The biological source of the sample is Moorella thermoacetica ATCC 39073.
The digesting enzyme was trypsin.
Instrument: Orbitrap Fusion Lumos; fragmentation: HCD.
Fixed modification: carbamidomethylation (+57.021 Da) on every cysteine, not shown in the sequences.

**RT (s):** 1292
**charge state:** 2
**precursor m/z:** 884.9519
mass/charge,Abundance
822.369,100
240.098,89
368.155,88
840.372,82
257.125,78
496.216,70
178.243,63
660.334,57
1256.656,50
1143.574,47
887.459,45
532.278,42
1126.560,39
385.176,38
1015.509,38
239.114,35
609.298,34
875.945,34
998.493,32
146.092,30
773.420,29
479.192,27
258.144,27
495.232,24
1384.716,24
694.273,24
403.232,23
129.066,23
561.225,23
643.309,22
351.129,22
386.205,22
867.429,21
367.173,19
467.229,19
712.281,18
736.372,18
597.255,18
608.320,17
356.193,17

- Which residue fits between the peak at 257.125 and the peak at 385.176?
  The two peaks differ by 128.051; this matches glutamine (Q), residue mass 128.059.

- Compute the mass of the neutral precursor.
  Take the m/z, subtract 1.00728, multiply what remains by 2, and you get 1767.889 Da.

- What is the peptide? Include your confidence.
  QQQQLQQNIQEQQK - 99%

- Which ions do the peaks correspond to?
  {"240.098": "b2-NH3", "368.155": "b3-NH3", "257.125": "b2", "496.216": "b4-NH3", "660.334": "y5", "1256.656": "y10", "1143.574": "y9", "887.459": "y7", "532.278": "y4", "1126.560": "y9-NH3", "385.176": "b3", "1015.509": "y8", "239.114": "b2-H2O", "609.298": "b5-NH3", "875.945": "precursor-H2O++", "998.493": "y8-NH3", "773.420": "y6", "258.144": "y2-NH3", "495.232": "b4-H2O", "1384.716": "y11", "403.232": "y3", "643.309": "y5-NH3", "386.205": "y3-NH3", "367.173": "b3-H2O", "736.372": "b6-H2O", "608.320": "b5-H2O", "356.193": "int. QNI"}